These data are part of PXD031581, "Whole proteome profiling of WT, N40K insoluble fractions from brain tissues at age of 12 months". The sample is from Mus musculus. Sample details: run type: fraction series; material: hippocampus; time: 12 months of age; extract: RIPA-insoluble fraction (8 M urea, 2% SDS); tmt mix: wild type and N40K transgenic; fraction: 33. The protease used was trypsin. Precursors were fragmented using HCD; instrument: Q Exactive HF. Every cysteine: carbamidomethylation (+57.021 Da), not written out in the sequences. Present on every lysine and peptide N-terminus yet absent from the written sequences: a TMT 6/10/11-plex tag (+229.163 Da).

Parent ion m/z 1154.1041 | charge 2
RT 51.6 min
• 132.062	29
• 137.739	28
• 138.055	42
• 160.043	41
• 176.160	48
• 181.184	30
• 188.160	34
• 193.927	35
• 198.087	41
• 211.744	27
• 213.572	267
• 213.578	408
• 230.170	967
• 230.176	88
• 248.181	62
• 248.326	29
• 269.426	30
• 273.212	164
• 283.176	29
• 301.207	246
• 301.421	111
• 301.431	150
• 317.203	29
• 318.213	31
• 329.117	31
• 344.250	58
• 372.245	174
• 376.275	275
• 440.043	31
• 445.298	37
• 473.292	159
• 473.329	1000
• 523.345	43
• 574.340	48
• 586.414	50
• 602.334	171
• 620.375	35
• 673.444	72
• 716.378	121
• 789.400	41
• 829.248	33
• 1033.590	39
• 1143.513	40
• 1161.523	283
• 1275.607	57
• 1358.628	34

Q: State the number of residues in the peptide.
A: Peptide length = 17 residues.

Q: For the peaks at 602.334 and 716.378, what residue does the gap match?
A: A gap of 114.044 fits asparagine (N), residue mass 114.043.

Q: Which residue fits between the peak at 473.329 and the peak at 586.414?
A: The separation is 113.085, consistent with leucine or isoleucine (L/I) at residue mass 113.084.

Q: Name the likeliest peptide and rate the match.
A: AATENSENDITMQSLPK 99%

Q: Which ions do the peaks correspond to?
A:
* 230.17 = tag ion
* 273.21 = a1
* 301.21 = b1
* 344.25 = a2
* 372.25 = b2
* 376.28 = y1
* 445.30 = a3
* 473.29 = b3
* 473.33 = y2
* 574.34 = a4
* 586.41 = y3
* 602.33 = b4
* 673.44 = y4
* 716.38 = b5
* 1033.59 = y7
* 1143.51 = b9-H2O
* 1161.52 = b9
* 1358.63 = b11-NH3

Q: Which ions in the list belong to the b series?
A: b1, b2, b3, b4, b5 and b9.

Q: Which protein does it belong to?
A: Transcriptional regulator ATRX (Atrx, Q61687), residues 106 to 122.

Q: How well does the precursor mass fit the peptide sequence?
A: The deviation from the calculated m/z of 1154.0988 is +4.6 ppm.